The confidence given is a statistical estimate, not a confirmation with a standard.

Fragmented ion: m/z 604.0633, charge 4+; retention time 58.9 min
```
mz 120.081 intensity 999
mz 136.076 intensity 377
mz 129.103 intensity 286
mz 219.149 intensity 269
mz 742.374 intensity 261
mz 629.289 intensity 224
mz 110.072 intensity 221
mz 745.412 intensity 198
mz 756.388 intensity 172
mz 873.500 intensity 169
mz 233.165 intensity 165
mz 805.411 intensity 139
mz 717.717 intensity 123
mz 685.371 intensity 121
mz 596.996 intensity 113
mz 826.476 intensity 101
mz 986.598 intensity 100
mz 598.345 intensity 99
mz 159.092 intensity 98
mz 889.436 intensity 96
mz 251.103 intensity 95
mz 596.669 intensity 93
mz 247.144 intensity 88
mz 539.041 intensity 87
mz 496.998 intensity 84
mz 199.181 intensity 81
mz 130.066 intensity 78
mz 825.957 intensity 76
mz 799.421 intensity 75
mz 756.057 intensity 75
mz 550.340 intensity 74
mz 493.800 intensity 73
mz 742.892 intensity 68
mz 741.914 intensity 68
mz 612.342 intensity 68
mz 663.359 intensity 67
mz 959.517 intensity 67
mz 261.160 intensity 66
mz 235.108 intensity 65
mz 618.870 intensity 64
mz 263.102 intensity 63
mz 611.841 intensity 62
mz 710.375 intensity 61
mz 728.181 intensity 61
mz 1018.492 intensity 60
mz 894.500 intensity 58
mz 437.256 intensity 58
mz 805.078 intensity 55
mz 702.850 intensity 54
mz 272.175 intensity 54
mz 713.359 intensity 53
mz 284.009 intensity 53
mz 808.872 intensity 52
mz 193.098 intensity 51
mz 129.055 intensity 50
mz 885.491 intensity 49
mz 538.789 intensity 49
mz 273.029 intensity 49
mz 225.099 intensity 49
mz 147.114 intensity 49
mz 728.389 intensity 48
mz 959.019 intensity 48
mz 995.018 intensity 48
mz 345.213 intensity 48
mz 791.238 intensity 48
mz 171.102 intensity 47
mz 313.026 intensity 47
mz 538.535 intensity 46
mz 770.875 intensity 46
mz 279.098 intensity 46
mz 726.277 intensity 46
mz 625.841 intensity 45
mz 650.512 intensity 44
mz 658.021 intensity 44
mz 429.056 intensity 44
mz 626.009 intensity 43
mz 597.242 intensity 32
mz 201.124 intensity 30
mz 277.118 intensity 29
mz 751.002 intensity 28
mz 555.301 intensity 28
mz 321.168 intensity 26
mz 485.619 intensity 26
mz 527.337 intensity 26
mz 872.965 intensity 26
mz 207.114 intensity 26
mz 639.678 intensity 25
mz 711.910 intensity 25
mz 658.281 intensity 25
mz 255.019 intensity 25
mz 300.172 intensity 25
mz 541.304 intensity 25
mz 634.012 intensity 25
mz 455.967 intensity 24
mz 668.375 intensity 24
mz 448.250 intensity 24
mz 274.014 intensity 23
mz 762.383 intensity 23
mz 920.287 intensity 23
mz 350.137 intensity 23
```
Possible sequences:
* FDYAEHDLWHIIKFHRASK (99%)
Intensity explained: 55% | Backbone bonds with an ion: 14 of 18 | Stretches of unproven order: D7-L8, H15-S18
Ion assignments: 120.081 [Imm-F], 136.076 [Imm-Y], 129.103 [y1-H2O], 110.072 [Imm-H], 745.412 [y6], 756.388 [b18(3+)], 873.500 [y7], 805.411 [p(3+) 13C], 717.717 [y17(3+)], 986.598 [y8], 598.345 [y5], 159.092 [Imm-W], 251.103 [DY-CO internal], 596.669 [y14(3+)], 539.041 [y17(4+) 13C2], 825.957 [y13(2+)], 756.057 [y18(3+)], 550.340 [y9(2+)], 493.800 [y8(2+)], 663.359 [y16(3+)], 959.517 [y15(2+) 13C], 235.108 [a2], 618.870 [y10(2+)], 263.102 [b2], 894.500 [y14(2+)], 437.256 [y7(2+)], 805.078 [p(3+)], 272.175 [LW-CO internal], 885.491 [y14-H2O(2+)], 538.789 [y17(4+) 13C], 147.114 [y1], 728.389 [y6-NH3], 959.019 [y15(2+)], 538.535 [y17(4+)], 770.875 [b12(2+)], 279.098 [DY internal], 639.678 [y15(3+)], 711.910 [y11(2+)], 300.172 [LW internal], 350.137 [DYA internal]

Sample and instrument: Organism of origin: Homo sapiens. Note that fragmentation was by HCD.